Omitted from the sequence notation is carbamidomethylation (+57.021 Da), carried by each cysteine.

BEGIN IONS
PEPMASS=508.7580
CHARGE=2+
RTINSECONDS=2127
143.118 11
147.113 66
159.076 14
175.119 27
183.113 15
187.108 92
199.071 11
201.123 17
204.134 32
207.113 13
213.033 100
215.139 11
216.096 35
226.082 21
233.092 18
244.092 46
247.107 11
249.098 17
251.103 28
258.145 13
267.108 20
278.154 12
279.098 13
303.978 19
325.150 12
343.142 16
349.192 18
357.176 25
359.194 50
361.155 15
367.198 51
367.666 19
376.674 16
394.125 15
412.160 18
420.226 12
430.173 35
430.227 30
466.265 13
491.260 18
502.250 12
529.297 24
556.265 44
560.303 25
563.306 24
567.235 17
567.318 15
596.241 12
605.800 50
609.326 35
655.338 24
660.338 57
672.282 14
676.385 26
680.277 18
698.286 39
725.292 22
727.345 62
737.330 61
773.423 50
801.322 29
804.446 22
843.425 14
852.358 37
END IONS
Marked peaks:
147.113,y1+ +K
359.194,y3+ +PD
430.227,y4+ +A
529.297,y5+ +V
660.338,y6+ +M
773.423,y7+ +I
244.092,b2+ +NE
357.176,b3+ +I
226.082,b2-H2O+
216.096,a2+
Peptide call: NEIMVAPDK
Probability correct: 99%
Molecular formula: C43H73N11O15S | Monoisotopic mass: 1015.5008 Da | Error: +0.6 ppm | Intensity explained: 23% | Cleavages seen: 6 of 8 | Species: Bos taurus
Probable second peptide in the scan: YDDMAAAMK (2+, m/z 508.21): y2+ 278.154, b2+ 279.098, y3+ 349.192, b3+ 394.125, y4+ 420.226, y7+ 737.330, y8+ 852.358

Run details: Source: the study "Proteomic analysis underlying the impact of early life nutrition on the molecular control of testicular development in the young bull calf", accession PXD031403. Biological source: Bos taurus. Conditions of this sample: material: testes parenchyma. The sample was digested using trypsin. Mass spectrometer: Q Exactive. Fragmentation method: HCD.